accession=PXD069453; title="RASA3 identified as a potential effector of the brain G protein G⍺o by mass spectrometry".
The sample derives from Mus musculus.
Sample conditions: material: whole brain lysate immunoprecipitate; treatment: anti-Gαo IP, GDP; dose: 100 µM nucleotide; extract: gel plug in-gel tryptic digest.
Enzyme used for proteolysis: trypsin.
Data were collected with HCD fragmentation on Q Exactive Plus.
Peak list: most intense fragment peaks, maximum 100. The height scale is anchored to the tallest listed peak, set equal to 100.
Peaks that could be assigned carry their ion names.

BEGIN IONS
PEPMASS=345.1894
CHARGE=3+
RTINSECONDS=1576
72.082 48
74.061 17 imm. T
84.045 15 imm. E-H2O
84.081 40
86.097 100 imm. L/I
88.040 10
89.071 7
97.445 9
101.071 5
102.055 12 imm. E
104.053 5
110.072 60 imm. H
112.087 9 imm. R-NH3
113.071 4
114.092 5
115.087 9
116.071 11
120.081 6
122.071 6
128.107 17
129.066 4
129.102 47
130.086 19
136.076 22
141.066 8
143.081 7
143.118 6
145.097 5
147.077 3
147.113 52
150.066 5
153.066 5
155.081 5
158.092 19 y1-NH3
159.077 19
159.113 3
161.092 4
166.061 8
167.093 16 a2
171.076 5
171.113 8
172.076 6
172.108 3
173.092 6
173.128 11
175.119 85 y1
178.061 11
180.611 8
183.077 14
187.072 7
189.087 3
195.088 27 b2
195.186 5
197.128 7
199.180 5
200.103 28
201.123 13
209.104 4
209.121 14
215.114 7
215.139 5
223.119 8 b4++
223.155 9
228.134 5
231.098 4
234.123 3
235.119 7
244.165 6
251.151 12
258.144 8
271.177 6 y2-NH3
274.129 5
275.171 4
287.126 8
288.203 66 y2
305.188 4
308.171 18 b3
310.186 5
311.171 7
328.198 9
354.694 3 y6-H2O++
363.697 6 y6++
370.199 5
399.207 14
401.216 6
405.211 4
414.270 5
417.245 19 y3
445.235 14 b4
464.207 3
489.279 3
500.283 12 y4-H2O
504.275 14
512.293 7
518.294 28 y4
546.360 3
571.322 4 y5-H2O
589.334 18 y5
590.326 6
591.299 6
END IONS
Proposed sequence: GHIHATEIR (confidence 0.99)
Modifications: none; Formula: C44H72N16O13; Monoisotopic mass: 1032.5465 Da; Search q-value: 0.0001; Taxon: Mus musculus